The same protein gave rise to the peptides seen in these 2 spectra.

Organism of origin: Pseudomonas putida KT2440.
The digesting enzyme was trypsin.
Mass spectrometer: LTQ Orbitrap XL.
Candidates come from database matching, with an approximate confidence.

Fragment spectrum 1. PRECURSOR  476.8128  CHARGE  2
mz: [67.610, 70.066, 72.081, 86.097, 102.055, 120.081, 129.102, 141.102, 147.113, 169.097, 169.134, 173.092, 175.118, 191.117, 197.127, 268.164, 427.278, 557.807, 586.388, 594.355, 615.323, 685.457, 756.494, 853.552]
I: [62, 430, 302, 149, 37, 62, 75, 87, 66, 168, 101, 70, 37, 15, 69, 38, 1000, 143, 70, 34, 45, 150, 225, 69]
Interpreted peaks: y1 +K = 147.113, y5 = 586.388, y6 +V = 685.457, y7 +A = 756.494, y8 +P = 853.552, y8++ = 427.278, b2 +VP = 197.127, b3 +A = 268.164, b6 +VVQ = 594.355, y1-H2O = 129.102, a2 = 169.134, int(PA-CO) = 141.102, int(PA) = 169.097, immonium P = 70.066, immonium V = 72.081, immonium L/I = 86.097
Proposed peptide: VPAVVQVIK
Probability correct: 99%

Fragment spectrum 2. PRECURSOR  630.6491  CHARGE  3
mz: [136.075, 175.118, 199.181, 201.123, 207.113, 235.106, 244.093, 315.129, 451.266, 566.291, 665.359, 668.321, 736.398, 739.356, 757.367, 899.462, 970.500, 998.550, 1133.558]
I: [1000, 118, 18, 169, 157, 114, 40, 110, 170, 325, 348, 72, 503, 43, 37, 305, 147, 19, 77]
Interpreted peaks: y1 +R = 175.118, y3 +LY = 451.266, y4 +D = 566.291, y5 +V = 665.359, y6 +A = 736.398, y7 +Y = 899.462, y8 +A = 970.500, y9 +Y = 1133.558, b7 = 757.367, b6-H2O = 668.321, b7-H2O = 739.356, int(SL) = 201.123, int(AY-CO) = 207.113, int(AY) = 235.106, int(NE) = 244.093, int(NEA) = 315.129, immonium Y = 136.075
Proposed peptide: ESLINEAYAYAVDLYR
Probability correct: 99%

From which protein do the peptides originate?
Glycosyl transferase (PP_1786, Q88LZ0).

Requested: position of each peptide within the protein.
ESLINEAYAYAVDLYR (338-353), VPAVVQVIK (440-448).

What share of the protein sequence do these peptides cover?
They account for 25 of the protein's 1147 residues (2%).